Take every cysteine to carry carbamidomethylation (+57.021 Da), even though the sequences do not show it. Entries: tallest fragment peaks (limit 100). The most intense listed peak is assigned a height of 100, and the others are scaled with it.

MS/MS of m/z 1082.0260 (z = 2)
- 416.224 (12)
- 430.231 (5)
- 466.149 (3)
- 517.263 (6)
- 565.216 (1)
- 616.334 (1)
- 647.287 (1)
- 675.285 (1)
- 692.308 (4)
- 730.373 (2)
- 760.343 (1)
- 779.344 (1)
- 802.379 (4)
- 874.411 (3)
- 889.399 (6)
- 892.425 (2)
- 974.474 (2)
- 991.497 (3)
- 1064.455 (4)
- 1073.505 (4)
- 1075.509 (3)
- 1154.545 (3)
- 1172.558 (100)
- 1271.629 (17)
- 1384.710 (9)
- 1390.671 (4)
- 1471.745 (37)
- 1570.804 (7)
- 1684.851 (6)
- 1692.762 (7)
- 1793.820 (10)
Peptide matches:
1. FMEANVSLVPSVSPSSDPSGR - confident
Monoisotopic mass: 2162.0314 Da
Explained intensity: 83%
Bond coverage: 10 of 20
Neutral mass: 2162.037 Da
Residues whose order the peaks leave open: F1-A4, S11-V12, P14-D17, P18-R21
Explained peaks:
416.224	y4
802.379	y8
889.399	y9
1075.509	y11
1172.558	y12
1271.629	y13
1384.710	y14
1471.745	y15
1570.804	y16
1684.851	y17
692.308	b6
779.344	b7
892.425	b8
991.497	b9
1154.545	y12-H2O
675.285	b6-NH3
874.411	b8-H2O
974.474	b9-NH3
1073.505	prec-NH3++

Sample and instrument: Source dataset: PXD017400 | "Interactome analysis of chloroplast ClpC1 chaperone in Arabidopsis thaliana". Sample origin: Arabidopsis thaliana. The sample: material: rosette leaf, StrepTactin affinity eluate. Digestion was done with trypsin. Spectrometer: Q Exactive.